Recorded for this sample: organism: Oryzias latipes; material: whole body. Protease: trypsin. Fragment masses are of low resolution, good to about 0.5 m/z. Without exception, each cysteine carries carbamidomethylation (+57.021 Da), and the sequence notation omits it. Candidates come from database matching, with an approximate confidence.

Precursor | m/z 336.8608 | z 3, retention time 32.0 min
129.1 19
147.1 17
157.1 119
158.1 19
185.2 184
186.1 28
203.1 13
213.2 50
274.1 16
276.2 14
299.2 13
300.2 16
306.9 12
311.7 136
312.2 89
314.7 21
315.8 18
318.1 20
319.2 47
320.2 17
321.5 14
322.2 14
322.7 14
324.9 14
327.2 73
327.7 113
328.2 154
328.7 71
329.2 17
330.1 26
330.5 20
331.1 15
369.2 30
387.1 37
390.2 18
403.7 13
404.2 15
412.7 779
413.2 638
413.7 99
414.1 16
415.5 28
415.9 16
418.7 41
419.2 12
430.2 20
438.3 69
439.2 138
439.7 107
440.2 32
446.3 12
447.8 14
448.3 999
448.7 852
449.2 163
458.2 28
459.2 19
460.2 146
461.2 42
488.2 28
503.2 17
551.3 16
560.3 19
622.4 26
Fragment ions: 438.3 -> y3 +YKK, 622.4 -> y5 +AL, 311.7 -> y5++, 412.7 -> y7++ +SD, 448.3 -> y8++ +A, 185.2 -> b2 +IA, 387.1 -> b4 +SD, 458.2 -> b5 +A, 439.2 -> y8-H2O++, 157.1 -> a2
Proposed sequence: IASDALYKK
Confidence: very high, 99%
Modified residues: none
Calculated monoisotopic mass: 1007.5651 Da
Precursor mass error: -4.5 ppm
Share of listed intensity explained: 43%
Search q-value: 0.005
Order not shown by the fragments: S3-D4, Y7-K9